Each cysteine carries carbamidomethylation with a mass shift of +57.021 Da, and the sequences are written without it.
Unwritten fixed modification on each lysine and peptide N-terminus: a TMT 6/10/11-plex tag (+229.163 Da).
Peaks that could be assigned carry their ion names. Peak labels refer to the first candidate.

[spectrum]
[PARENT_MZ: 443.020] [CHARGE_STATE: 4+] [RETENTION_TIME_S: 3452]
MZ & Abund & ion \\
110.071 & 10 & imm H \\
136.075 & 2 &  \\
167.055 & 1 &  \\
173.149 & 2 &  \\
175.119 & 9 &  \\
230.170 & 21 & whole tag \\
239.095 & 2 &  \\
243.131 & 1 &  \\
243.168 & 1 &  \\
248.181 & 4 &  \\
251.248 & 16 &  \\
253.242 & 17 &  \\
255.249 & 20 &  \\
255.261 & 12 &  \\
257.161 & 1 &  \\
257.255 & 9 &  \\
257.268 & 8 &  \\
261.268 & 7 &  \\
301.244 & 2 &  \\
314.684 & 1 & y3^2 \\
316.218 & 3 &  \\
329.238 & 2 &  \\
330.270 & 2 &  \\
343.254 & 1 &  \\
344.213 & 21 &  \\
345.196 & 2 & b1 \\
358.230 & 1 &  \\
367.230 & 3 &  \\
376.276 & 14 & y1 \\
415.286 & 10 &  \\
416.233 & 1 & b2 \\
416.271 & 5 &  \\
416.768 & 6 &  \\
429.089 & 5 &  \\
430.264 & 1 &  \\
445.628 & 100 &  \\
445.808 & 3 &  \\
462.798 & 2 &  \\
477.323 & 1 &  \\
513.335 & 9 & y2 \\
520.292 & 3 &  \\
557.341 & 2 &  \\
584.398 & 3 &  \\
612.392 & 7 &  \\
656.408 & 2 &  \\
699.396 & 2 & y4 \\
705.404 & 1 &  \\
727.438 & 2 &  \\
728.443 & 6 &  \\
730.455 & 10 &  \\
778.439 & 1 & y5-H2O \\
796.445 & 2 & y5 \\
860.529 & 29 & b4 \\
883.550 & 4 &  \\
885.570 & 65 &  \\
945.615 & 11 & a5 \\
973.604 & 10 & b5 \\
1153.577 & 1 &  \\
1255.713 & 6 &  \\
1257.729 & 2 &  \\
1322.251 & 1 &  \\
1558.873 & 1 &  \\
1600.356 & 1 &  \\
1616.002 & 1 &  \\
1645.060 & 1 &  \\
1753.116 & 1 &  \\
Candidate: DASKLPADHK (very high, 99%)
Calculated mass: 1768.0452 Da | Share of listed intensity explained: 22% | Cleavages seen: 8 of 9 | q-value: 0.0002 | Protein: Biliverdin reductase B (A0A3Q2E5V0) | Position in protein: 38-47 | Taxon: Cyprinodon variegatus | Observed mass: 1768.051 Da | Residues whose order the peaks leave open: S3-K4

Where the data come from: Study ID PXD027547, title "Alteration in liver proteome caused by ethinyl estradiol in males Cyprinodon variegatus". Organism of origin: Cyprinodon variegatus. Sample details: run type: fraction series; material: liver; sex: male; TMT mix: 5 ethinyl estradiol 100 ng/L pools and 5 solvent control (DMSO) pools; time: 7 days exposure. The protein sample was treated with trypsin for digestion. Which instrument? LTQ Orbitrap Elite.